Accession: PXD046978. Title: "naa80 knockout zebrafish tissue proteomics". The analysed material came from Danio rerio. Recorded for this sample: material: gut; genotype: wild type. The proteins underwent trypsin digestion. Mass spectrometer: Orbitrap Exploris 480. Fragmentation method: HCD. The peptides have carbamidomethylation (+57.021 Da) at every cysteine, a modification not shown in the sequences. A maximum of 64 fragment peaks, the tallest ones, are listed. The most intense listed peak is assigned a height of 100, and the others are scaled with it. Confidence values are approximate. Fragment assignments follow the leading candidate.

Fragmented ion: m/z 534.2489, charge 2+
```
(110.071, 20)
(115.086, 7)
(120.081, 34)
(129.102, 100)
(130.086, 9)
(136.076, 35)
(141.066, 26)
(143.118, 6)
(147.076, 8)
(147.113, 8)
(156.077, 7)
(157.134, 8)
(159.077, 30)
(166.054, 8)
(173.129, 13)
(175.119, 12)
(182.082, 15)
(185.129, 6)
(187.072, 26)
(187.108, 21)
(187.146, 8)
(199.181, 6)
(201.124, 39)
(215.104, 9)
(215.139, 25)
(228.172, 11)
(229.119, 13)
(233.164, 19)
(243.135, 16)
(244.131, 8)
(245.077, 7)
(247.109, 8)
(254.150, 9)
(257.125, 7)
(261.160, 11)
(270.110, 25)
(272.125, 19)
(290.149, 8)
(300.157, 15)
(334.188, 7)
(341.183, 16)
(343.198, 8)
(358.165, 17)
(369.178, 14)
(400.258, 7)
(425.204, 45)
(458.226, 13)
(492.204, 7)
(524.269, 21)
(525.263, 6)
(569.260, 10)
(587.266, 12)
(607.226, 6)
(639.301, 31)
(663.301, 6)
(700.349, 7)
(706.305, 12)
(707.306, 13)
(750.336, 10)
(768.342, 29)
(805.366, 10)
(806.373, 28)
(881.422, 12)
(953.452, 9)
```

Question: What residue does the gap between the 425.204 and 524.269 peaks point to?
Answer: Between the peaks lies a gap of 99.065, matching valine (V), for which the residue mass is 99.068.

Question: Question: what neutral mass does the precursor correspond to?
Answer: First m/z − 1.00728, then × 2: 1066.483 Da.

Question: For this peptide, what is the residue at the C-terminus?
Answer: Tyrosine (Y).

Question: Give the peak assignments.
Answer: [(136.076, "immonium Y"), (159.077, "a2+"), (182.082, "y1+"), (187.072, "b2+"), (300.157, "b3+"), (343.198, "internal DVK"), (425.204, "y3+"), (458.226, "internal DVKD"), (524.269, "y4+"), (639.301, "y5+"), (750.336, "y6-H2O+"), (768.342, "y6+"), (881.422, "y7+")]

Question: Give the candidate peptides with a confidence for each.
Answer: ADLEDVKDY (almost certain)

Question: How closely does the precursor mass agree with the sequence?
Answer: m/z calculated: 534.2482. Resulting error: +1.3 ppm.